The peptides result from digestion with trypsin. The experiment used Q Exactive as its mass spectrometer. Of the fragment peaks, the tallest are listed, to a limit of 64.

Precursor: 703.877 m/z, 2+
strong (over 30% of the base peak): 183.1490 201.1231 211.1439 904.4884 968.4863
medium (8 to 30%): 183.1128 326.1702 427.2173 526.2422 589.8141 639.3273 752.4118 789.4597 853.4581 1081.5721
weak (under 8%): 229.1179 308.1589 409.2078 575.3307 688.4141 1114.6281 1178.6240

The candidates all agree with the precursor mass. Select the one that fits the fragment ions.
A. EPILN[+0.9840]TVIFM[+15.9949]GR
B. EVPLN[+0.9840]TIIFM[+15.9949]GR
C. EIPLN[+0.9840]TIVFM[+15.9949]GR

Best fit: B

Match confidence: 99%
Identified fragments: 526.24 y4+; 639.33 y5+; 752.41 y6+; 853.46 y7+; 968.49 y8+; 1081.57 y9+; 1178.62 y10+; 589.81 y10++; 229.12 b2+; 326.17 b3+; 575.33 y5-CH4SO+; 688.41 y6-CH4SO+; 789.46 y7-CH4SO+; 904.49 y8-CH4SO+; 1114.63 y10-CH4SO+; 308.16 b3-H2O+; 201.12 a2+; 183.15 int. PL-CO; 211.14 int. PL; 427.22 int. PLN[+0.9840]T